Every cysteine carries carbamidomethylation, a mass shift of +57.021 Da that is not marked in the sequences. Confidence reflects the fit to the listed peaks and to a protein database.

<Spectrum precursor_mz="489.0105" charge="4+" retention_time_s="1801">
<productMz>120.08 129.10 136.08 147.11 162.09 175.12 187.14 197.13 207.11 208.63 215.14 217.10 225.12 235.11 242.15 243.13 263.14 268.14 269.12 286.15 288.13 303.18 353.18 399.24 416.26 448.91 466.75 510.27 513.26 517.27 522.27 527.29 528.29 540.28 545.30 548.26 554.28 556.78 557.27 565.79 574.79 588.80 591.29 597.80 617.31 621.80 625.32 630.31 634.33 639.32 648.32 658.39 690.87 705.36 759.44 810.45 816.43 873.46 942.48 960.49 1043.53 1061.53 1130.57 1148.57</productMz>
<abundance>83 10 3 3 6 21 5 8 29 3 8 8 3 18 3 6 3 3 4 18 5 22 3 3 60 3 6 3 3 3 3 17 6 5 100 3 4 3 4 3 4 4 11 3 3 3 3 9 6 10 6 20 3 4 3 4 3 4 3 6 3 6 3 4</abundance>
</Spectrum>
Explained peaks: imm. F = 120.08; y1 = 175.12; TL-28 internal = 187.14; TL-18 internal = 197.13; a2 = 207.11; y3(2+) = 208.63; TL internal = 215.14; b2-18 = 217.10; LE-18 internal = 225.12; b2 = 235.11; IQ internal = 242.15; LE internal = 243.13; y2-17 = 286.15; b3-18 = 288.13; y2 = 303.18; y3-17 = 399.24; y3 = 416.26; b14(3+) = 513.26; PKGSF internal = 517.27; y4-18 = 527.29; y4 = 545.30; b10(2+) = 554.28; b11-18(2+) = 588.80; b5 = 591.29; b11(2+) = 597.80; b12-18(2+) = 639.32; b12(2+) = 648.32; y5 = 658.39; y6 = 759.44; b7 = 816.43; b8 = 873.46; b9-18 = 942.48; b9 = 960.49
First choice: FSAERPKGSFSTLEIQR
Estimated confidence: high, 99%
Formula: C86H137N25O27 | Precursor mass error: +0.7 ppm | Observed mass: 1952.013 Da | Order not shown by the fragments: F1-S2, A3-R5, P6-K7

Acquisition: Recorded for this sample: run type: standard. Fragmentation used: HCD. Sample: chemically synthesised peptides.